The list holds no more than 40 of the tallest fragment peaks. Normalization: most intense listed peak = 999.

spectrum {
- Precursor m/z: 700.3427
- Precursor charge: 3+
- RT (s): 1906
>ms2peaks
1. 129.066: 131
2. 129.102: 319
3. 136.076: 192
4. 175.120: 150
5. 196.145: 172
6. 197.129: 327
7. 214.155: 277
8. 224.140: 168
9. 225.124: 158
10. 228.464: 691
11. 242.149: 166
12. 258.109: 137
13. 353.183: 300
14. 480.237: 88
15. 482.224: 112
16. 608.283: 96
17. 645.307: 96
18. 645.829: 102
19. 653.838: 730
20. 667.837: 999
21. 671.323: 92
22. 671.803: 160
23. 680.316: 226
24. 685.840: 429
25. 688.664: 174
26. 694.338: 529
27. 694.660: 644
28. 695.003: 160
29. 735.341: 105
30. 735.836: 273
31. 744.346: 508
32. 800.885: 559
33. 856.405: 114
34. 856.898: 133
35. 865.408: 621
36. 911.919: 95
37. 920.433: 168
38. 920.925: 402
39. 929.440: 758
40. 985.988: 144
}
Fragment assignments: 175.120 -> y1 | 680.316 -> y10++ | 744.346 -> y11++ | 800.885 -> y12++ | 865.408 -> y13++ | 929.440 -> y14++ | 985.988 -> y15++ | 242.149 -> b2 | 671.803 -> y10-NH3++ | 735.341 -> y11-H2O++ | 735.836 -> y11-NH3++ | 856.405 -> y13-H2O++ | 856.898 -> y13-NH3++ | 920.433 -> y14-H2O++ | 920.925 -> y14-NH3++ | 224.140 -> b2-H2O | 225.124 -> b2-NH3 | 353.183 -> b3-NH3 | 482.224 -> b4-NH3 | 214.155 -> a2 | 694.338 -> p-H2O+++ | 694.660 -> p-NH3+++ | 258.109 -> int. QE
Candidates: {"QLQELQQQQEEEERQR": "fairly confident, 90%"}
Modified residues: none
Chemical formula: C84H139N29O34
Monoisotopic mass: 2098.0039 Da
Precursor mass error: +1.1 ppm
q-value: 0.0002
Source protein: Nitric oxide-associated protein 1 (NOA1, Q8NC60)
Position in protein: 90-105
Taxon: Homo sapiens

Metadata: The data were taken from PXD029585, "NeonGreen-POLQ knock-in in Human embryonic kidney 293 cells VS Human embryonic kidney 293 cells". Derived from Homo sapiens. The sample: strain: HEK-293T; material: nuclear extract; extract: mNeonGreen-Trap immunoprecipitation. enzyme=trypsin. Instrument and fragmentation method: Orbitrap Exploris 480, HCD.